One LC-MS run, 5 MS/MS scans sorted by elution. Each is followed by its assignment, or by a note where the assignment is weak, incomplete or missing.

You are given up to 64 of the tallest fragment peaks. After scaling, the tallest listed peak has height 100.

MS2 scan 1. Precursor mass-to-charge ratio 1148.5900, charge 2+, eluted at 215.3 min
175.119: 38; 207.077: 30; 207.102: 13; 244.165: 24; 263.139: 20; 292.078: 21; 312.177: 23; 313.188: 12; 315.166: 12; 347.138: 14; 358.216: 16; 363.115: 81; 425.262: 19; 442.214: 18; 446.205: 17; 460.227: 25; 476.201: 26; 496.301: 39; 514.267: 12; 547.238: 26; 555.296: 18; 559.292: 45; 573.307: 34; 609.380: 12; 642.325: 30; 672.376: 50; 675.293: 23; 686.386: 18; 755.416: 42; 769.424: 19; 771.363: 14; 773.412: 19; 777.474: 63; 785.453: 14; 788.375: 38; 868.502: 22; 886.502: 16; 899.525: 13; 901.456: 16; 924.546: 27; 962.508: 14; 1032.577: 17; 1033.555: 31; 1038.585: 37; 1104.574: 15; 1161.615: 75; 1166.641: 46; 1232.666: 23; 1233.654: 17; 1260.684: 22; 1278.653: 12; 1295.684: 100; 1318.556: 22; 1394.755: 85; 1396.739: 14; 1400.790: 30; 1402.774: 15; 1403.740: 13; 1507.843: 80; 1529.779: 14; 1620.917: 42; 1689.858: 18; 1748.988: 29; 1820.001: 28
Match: C(cam)MALAQLLVEQNFPAIAIHR with an M+1 precursor, highly likely
Modified residues: carbamidomethylation on C1
Calculated mass: 2294.2028 Da
Backbone bonds with an ion: 17 of 19
Order taken from the database: C1-M2, P14-A15
Peaks accounted for:
175.119: 38 <y1>; 207.077: 30 <none>; 207.102: 13 <none>; 244.165: 24 <none>; 263.139: 20 <none>; 292.078: 21 <b2>; 312.177: 23 <y2>; 313.188: 12 <internal LAQ>; 315.166: 12 <none>; 347.138: 14 <none>; 358.216: 16 <none>; 363.115: 81 <b3>; 425.262: 19 <y3>; 442.214: 18 <none>; 446.205: 17 <none>; 460.227: 25 <none>; 476.201: 26 <b4>; 496.301: 39 <y4>; 514.267: 12 <none>; 547.238: 26 <b5>; 555.296: 18 <none>; 559.292: 45 <none>; 573.307: 34 <none>; 609.380: 12 <y5>; 642.325: 30 <none>; 672.376: 50 <none>; 675.293: 23 <b6>; 686.386: 18 <none>; 755.416: 42 <none>; 769.424: 19 <none>; 771.363: 14 <b7-17>; 773.412: 19 <none>; 777.474: 63 <y7>; 785.453: 14 <none>; 788.375: 38 <b7>; 868.502: 22 <none>; 886.502: 16 <none>; 899.525: 13 <none>; 901.456: 16 <b8>; 924.546: 27 <y8>; 962.508: 14 <none>; 1032.577: 17 <none>; 1033.555: 31 <none>; 1038.585: 37 <y9>; 1104.574: 15 <none>; 1161.615: 75 <none>; 1166.641: 46 <y10>; 1232.666: 23 <none>; 1233.654: 17 <none>; 1260.684: 22 <none>; 1278.653: 12 <y11-17>; 1295.684: 100 <y11>; 1318.556: 22 <none>; 1394.755: 85 <y12>; 1396.739: 14 <none>; 1400.790: 30 <none>; 1402.774: 15 <none>; 1403.740: 13 <none>; 1507.843: 80 <y13>; 1529.779: 14 <none>; 1620.917: 42 <y14>; 1689.858: 18 <none>; 1748.988: 29 <y15>; 1820.001: 28 <y16>

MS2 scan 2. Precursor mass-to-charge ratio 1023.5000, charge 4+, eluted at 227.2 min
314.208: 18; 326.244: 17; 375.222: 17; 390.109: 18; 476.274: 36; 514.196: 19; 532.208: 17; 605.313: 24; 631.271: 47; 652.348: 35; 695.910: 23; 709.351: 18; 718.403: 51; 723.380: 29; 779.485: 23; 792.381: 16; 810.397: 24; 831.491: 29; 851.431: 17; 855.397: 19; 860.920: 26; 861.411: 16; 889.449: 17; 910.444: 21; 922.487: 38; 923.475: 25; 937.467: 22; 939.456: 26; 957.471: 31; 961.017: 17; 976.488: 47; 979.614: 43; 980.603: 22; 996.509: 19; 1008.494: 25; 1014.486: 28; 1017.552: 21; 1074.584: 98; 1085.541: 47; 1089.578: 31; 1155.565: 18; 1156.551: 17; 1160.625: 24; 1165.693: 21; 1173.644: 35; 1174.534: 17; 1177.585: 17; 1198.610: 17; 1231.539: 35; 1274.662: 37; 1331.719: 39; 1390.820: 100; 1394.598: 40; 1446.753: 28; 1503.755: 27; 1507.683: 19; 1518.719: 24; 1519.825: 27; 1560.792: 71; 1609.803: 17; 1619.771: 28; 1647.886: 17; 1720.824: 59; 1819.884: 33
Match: LHSLEETFGC(cam)GYLNDFNTAC(cam)LQEPQSVSILQHLLR with an M+1 precursor, about even / LHSLEETFGC(cam)GYLNDFN(deam)TAC(cam)LQEPQSVSILQHLLR, less likely / LHSLEETFGC(cam)GYLN(deam)DFNTAC(cam)LQEPQSVSILQHLLR, less likely
Peaks accounted for, taking the likeliest candidate:
314.208: 18 <internal SIL>; 326.244: 17 <none>; 375.222: 17 <none>; 390.109: 18 <none>; 476.274: 36 <none>; 514.196: 19 <none>; 532.208: 17 <none>; 605.313: 24 <none>; 631.271: 47 <none>; 652.348: 35 <none>; 695.910: 23 <y12^2>; 709.351: 18 <b6>; 718.403: 51 <none>; 723.380: 29 <none>; 779.485: 23 <y6>; 792.381: 16 <b7-18>; 810.397: 24 <b7>; 831.491: 29 <none>; 851.431: 17 <none>; 855.397: 19 <none>; 860.920: 26 <none>; 861.411: 16 <none>; 889.449: 17 <none>; 910.444: 21 <none>; 922.487: 38 <none>; 923.475: 25 <none>; 937.467: 22 <none>; 939.456: 26 <b8-18>; 957.471: 31 <b8>; 961.017: 17 <y16^2>; 976.488: 47 <none>; 979.614: 43 <y8>; 980.603: 22 <none>; 996.509: 19 <none>; 1008.494: 25 <none>; 1014.486: 28 <b9>; 1017.552: 21 <none>; 1074.584: 98 <none>; 1085.541: 47 <none>; 1089.578: 31 <none>; 1155.565: 18 <none>; 1156.551: 17 <none>; 1160.625: 24 <none>; 1165.693: 21 <y10>; 1173.644: 35 <none>; 1174.534: 17 <none>; 1177.585: 17 <none>; 1198.610: 17 <none>; 1231.539: 35 <b11>; 1274.662: 37 <none>; 1331.719: 39 <none>; 1390.820: 100 <y12>; 1394.598: 40 <b12>; 1446.753: 28 <none>; 1503.755: 27 <none>; 1507.683: 19 <b13>; 1518.719: 24 <none>; 1519.825: 27 <none>; 1560.792: 71 <none>; 1609.803: 17 <none>; 1619.771: 28 <none>; 1647.886: 17 <none>; 1720.824: 59 <none>; 1819.884: 33 <none>

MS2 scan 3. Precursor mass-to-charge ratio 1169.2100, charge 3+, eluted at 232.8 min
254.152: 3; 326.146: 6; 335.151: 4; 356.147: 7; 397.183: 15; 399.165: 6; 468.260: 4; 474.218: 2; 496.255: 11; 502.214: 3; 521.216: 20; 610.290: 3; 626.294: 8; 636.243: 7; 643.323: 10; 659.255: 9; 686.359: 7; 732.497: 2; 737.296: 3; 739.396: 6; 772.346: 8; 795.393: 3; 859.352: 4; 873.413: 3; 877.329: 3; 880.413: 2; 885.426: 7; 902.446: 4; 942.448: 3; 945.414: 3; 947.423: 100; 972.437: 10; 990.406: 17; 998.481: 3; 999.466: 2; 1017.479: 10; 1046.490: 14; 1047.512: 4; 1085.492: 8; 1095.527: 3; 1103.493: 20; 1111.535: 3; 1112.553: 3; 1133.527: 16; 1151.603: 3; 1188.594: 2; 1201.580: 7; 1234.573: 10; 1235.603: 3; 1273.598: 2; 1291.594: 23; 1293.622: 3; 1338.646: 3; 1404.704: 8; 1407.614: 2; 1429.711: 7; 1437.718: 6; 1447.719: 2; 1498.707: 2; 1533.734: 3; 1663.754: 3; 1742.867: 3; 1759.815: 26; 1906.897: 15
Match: MSPWDMELIPNNAVFPEELGTSVPLTDGEC(cam)R with an M+1 precursor, highly likely
Modified residues: carbamidomethylation on C30
Calculated mass: 3503.6047 Da
Backbone bonds with an ion: 17 of 30
Order taken from the database: M1-W4, D5-E7, P10-V14, P16-E17, P24-L25, G28-E29, C30-R31
Peaks accounted for:
254.152: 3 <none>; 326.146: 6 <internal PNN>; 335.151: 4 <y2>; 356.147: 7 <internal PEE>; 397.183: 15 <internal PNNA>; 399.165: 6 <internal PWD>; 468.260: 4 <none>; 474.218: 2 <y8^2>; 496.255: 11 <internal PNNAV>; 502.214: 3 <b4>; 521.216: 20 <y4>; 610.290: 3 <none>; 626.294: 8 <none>; 636.243: 7 <y5>; 643.323: 10 <internal PNNAVF>; 659.255: 9 <internal PWDME>; 686.359: 7 <none>; 732.497: 2 <none>; 737.296: 3 <y6>; 739.396: 6 <none>; 772.346: 8 <none>; 795.393: 3 <none>; 859.352: 4 <none>; 873.413: 3 <none>; 877.329: 3 <b7>; 880.413: 2 <y16^2>; 885.426: 7 <none>; 902.446: 4 <none>; 942.448: 3 <none>; 945.414: 3 <none>; 947.423: 100 <y8>; 972.437: 10 <none>; 990.406: 17 <b8>; 998.481: 3 <none>; 999.466: 2 <none>; 1017.479: 10 <none>; 1046.490: 14 <y9>; 1047.512: 4 <none>; 1085.492: 8 <b9-18>; 1095.527: 3 <none>; 1103.493: 20 <b9>; 1111.535: 3 <none>; 1112.553: 3 <none>; 1133.527: 16 <y10>; 1151.603: 3 <none>; 1188.594: 2 <none>; 1201.580: 7 <y22^2>; 1234.573: 10 <y11>; 1235.603: 3 <none>; 1273.598: 2 <y12-18>; 1291.594: 23 <y12>; 1293.622: 3 <none>; 1338.646: 3 <none>; 1404.704: 8 <y13>; 1407.614: 2 <none>; 1429.711: 7 <none>; 1437.718: 6 <none>; 1447.719: 2 <none>; 1498.707: 2 <none>; 1533.734: 3 <y14>; 1663.754: 3 <none>; 1742.867: 3 <none>; 1759.815: 26 <y16>; 1906.897: 15 <y17>

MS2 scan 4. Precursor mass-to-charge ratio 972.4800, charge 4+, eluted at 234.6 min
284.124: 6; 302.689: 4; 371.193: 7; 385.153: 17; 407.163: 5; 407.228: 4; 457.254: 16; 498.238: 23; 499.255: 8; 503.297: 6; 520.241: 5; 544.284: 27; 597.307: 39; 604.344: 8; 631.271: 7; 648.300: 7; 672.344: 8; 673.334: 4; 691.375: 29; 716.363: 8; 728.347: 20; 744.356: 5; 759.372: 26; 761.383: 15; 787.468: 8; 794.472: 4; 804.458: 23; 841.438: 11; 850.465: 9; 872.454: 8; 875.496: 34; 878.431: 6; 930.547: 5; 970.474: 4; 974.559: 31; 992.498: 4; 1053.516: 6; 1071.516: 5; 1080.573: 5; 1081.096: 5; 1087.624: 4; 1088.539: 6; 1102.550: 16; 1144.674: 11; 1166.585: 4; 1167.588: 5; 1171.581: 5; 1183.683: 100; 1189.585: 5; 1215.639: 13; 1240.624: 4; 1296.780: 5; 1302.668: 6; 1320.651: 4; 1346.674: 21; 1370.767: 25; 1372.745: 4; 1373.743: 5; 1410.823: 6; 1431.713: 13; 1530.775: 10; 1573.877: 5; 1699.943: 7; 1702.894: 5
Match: FHLTPLSYETLEFASGFASEQC(cam)PEGIVAISTNTLR with an M+1 precursor, highly likely / FHLTPLSYETLEFASGFASEQ(deam)C(cam)PEGIVAISTNTLR, less likely
A deamidated peptide is hard to tell from a heavier isotope of the unmodified one.
Modified residues: carbamidomethylation on C22
Calculated mass: 3884.8931 Da
Backbone bonds with an ion: 13 of 34
Order taken from the database: F1-E9, F13-Q21, P23-E24, G25-I26, N32-R35
Peaks accounted for, taking the likeliest candidate:
284.124: 6 <internal PEG>; 302.689: 4 <none>; 371.193: 7 <none>; 385.153: 17 <none>; 407.163: 5 <none>; 407.228: 4 <none>; 457.254: 16 <none>; 498.238: 23 <none>; 499.255: 8 <none>; 503.297: 6 <y4>; 520.241: 5 <none>; 544.284: 27 <none>; 597.307: 39 <none>; 604.344: 8 <y5>; 631.271: 7 <none>; 648.300: 7 <none>; 672.344: 8 <none>; 673.334: 4 <none>; 691.375: 29 <y6>; 716.363: 8 <b12^2>; 728.347: 20 <none>; 744.356: 5 <none>; 759.372: 26 <none>; 761.383: 15 <none>; 787.468: 8 <none>; 794.472: 4 <none>; 804.458: 23 <y7>; 841.438: 11 <none>; 850.465: 9 <none>; 872.454: 8 <none>; 875.496: 34 <y8>; 878.431: 6 <none>; 930.547: 5 <none>; 970.474: 4 <none>; 974.559: 31 <y9>; 992.498: 4 <none>; 1053.516: 6 <none>; 1071.516: 5 <none>; 1080.573: 5 <none>; 1081.096: 5 <none>; 1087.624: 4 <none>; 1088.539: 6 <b9>; 1102.550: 16 <none>; 1144.674: 11 <y11>; 1166.585: 4 <none>; 1167.588: 5 <none>; 1171.581: 5 <b10-18>; 1183.683: 100 <none>; 1189.585: 5 <b10>; 1215.639: 13 <none>; 1240.624: 4 <none>; 1296.780: 5 <none>; 1302.668: 6 <b11>; 1320.651: 4 <none>; 1346.674: 21 <none>; 1370.767: 25 <y13>; 1372.745: 4 <none>; 1373.743: 5 <none>; 1410.823: 6 <none>; 1431.713: 13 <b12>; 1530.775: 10 <y14>; 1573.877: 5 <none>; 1699.943: 7 <none>; 1702.894: 5 <none>

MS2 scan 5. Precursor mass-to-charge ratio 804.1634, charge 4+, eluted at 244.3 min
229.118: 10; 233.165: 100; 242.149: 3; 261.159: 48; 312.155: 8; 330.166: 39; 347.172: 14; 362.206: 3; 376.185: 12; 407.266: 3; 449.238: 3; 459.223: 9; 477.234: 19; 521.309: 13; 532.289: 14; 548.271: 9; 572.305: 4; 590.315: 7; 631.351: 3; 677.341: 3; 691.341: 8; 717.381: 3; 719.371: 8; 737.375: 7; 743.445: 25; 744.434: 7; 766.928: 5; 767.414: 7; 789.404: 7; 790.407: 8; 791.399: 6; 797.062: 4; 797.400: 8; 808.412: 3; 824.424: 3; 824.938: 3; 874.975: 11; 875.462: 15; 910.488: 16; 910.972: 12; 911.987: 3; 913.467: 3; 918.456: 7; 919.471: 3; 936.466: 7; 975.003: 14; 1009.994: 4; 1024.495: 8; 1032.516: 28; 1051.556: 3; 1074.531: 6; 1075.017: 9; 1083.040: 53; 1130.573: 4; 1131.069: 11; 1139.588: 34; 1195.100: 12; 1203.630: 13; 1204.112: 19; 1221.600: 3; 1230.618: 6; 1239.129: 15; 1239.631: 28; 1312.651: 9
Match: FLTDLFAQLTDEATDEEKRQELVNFLK, almost certain
Modified residues: none
Calculated mass: 3212.6241 Da
Backbone bonds with an ion: 16 of 26
Order taken from the database: F1-L2, E16-V23, F25-K27
Peaks accounted for:
229.118: 10 <internal DL>; 233.165: 100 <a2>; 242.149: 3 <internal QL>; 261.159: 48 <b2>; 312.155: 8 <internal LTD-18>; 330.166: 39 <internal LTD>; 347.172: 14 <internal FAQ>; 362.206: 3 <b3>; 376.185: 12 <internal DLF>; 407.266: 3 <y3>; 449.238: 3 <a4>; 459.223: 9 <b4-18>; 477.234: 19 <b4>; 521.309: 13 <y4>; 532.289: 14 <none>; 548.271: 9 <none>; 572.305: 4 <b5-18>; 590.315: 7 <b5>; 631.351: 3 <none>; 677.341: 3 <none>; 691.341: 8 <none>; 717.381: 3 <none>; 719.371: 8 <b6-18>; 737.375: 7 <b6>; 743.445: 25 <none>; 744.434: 7 <none>; 766.928: 5 <y12^2>; 767.414: 7 <none>; 789.404: 7 <none>; 790.407: 8 <b7-18>; 791.399: 6 <none>; 797.062: 4 <none>; 797.400: 8 <none>; 808.412: 3 <b7>; 824.424: 3 <y13^2>; 824.938: 3 <none>; 874.975: 11 <y14^2>; 875.462: 15 <y22^3>; 910.488: 16 <y15^2>; 910.972: 12 <none>; 911.987: 3 <none>; 913.467: 3 <none>; 918.456: 7 <b8-18>; 919.471: 3 <b8-17>; 936.466: 7 <b8>; 975.003: 14 <y16^2>; 1009.994: 4 <none>; 1024.495: 8 <none>; 1032.516: 28 <y17^2>; 1051.556: 3 <none>; 1074.531: 6 <y18-17^2>; 1075.017: 9 <none>; 1083.040: 53 <y18^2>; 1130.573: 4 <y19-18^2>; 1131.069: 11 <y19-17^2>; 1139.588: 34 <y19^2>; 1195.100: 12 <y20-17^2>; 1203.630: 13 <y20^2>; 1204.112: 19 <none>; 1221.600: 3 <none>; 1230.618: 6 <y21-17^2>; 1239.129: 15 <y21^2>; 1239.631: 28 <y21^2 13C>; 1312.651: 9 <y22^2>

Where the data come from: The sample was sourced from Homo sapiens. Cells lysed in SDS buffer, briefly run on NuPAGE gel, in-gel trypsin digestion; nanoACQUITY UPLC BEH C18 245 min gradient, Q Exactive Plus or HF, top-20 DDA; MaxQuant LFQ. Recorded for this sample: strain: OVISE; material: cultured cells; genotype: ARID1A mutant with tet-inducible wild-type ARID1A; treatment: vehicle (DMSO); time: 96 h; medium: RPMI 1640 with 10% fetal calf serum. The peptides result from digestion with trypsin. The method of fragmentation was HCD.